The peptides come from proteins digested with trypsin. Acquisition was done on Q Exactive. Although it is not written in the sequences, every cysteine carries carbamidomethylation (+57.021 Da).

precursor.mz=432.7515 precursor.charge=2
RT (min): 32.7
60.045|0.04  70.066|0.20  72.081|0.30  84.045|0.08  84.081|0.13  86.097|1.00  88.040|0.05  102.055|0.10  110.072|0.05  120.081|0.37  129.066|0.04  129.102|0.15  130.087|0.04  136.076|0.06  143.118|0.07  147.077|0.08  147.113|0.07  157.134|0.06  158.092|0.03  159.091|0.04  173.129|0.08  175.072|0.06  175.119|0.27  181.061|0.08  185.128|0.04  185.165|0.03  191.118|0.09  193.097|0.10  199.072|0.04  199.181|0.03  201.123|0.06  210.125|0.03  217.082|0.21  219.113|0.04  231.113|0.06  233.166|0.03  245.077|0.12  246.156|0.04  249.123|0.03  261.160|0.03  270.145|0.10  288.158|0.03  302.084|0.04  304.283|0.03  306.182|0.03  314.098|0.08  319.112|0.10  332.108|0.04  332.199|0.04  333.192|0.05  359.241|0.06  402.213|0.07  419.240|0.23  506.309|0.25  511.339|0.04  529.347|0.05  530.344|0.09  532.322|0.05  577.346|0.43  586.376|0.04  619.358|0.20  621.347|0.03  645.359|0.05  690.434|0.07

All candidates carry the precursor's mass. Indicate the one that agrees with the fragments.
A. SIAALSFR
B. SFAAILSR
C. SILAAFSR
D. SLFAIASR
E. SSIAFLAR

It's E: SSIAFLAR.

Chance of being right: 99%
Peak annotations:
* 175.119 = y1
* 246.156 = y2
* 359.241 = y3
* 506.309 = y4
* 577.346 = y5
* 690.434 = y6
* 175.072 = b2
* 288.158 = b3
* 158.092 = y1-NH3
* 270.145 = b3-H2O
* 60.045 = a1
* 147.077 = a2
* 157.134 = internal IA-CO
* 173.129 = internal SI-CO
* 185.128 = internal IA
* 191.118 = internal AF-CO
* 201.123 = internal SI
* 219.113 = internal AF
* 233.166 = internal FL-CO
* 261.160 = internal FL
* 332.199 = internal IAF
* 86.097 = imm. L/I
* 120.081 = imm. F